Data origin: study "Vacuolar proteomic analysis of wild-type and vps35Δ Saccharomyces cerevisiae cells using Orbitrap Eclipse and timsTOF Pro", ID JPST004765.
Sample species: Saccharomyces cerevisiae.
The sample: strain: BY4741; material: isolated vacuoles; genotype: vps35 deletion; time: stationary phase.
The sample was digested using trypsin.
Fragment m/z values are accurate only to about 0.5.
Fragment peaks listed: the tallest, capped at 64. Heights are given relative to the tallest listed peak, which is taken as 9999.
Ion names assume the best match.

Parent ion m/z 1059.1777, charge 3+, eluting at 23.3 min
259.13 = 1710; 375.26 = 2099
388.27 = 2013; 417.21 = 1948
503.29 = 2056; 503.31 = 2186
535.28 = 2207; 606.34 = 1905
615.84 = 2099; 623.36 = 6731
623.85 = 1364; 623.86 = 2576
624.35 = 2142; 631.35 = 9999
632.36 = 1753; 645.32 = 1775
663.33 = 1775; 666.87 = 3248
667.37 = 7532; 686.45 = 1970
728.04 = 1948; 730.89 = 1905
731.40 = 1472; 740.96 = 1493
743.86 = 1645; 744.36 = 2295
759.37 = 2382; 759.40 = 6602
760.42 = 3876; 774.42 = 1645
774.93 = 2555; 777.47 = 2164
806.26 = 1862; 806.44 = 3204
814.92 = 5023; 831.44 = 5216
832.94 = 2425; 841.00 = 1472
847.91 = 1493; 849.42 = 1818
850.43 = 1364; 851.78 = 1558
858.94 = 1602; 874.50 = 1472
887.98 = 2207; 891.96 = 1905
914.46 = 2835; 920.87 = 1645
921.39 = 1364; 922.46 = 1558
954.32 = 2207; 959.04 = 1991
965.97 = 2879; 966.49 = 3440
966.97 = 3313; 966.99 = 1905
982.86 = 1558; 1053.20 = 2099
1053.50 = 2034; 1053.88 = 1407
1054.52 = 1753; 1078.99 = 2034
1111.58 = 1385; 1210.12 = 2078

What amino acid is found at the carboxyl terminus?
Arginine [R].

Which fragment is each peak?
388.27 y3, 503.31 y4, 631.35 y5, 759.40 y6, 623.36 y10++, 666.87 y11++, 730.89 y12++, 774.42 y13++, 831.44 y14++, 887.98 y15++, 535.28 b4, 663.33 b5, 814.92 b13++, 922.46 b15++, 965.97 b16++, 1078.99 b18++, 259.13 b2-H2O, 1053.50 precursor-H2O+++, 632.36 y5 isotope, 760.42 y6 isotope

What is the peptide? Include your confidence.
* YLEEQDLMHELLNSQSPEFLQQDNVR (prob. 0.90)

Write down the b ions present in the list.
b4, b5, b13, b15, b16 and b18.

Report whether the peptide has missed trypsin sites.
No.

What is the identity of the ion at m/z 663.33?
m/z 663.33, ion b5, the first 5 residues (YLEEQ), charge 1+.